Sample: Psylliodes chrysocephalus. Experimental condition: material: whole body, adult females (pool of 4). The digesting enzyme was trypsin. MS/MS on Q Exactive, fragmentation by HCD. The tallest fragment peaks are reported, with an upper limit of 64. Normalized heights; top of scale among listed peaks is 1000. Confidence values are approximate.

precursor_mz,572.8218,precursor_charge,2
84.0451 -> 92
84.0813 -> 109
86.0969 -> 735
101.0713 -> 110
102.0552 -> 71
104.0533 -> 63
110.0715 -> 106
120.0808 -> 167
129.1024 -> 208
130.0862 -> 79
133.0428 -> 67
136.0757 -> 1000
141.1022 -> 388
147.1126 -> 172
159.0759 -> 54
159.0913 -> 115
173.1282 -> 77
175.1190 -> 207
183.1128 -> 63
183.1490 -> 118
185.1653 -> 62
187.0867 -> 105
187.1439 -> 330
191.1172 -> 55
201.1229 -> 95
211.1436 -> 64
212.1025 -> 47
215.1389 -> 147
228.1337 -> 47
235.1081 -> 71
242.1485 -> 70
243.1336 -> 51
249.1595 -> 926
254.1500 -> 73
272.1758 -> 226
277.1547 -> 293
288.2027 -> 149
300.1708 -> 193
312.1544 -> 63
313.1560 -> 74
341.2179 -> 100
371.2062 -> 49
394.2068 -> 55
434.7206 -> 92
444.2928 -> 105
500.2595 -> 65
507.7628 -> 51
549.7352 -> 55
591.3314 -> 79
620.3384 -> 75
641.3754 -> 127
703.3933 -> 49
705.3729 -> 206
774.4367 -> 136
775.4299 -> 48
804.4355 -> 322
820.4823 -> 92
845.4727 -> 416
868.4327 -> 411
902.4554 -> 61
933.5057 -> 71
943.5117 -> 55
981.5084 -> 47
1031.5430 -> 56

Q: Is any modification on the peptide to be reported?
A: No reportable modification.

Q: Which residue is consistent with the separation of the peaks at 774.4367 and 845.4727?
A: The separation is 71.0360, consistent with alanine (A) at residue mass 71.0371.

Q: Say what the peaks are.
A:
147.11  y_1
703.39  y_6
774.44  y_7
845.47  y_8
1031.54  y_9
300.17  b_2
371.21  b_3
129.10  y_1-18
130.09  y_1-17
507.76  y_9-17(2+)
981.51  b_9-17
272.18  a_2
341.22  internal QIV
84.05  immonium E-18
84.08  immonium K-17
86.10  immonium L/I
101.07  immonium Q
102.06  immonium E
159.09  immonium W

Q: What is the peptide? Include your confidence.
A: IWAASEQIVK [99%]

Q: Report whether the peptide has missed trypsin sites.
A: No missed cleavages.

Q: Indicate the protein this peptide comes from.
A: Uncharacterized protein (PSYICH_LOCUS11295, A0A9P0GIV8), residues 315 to 324.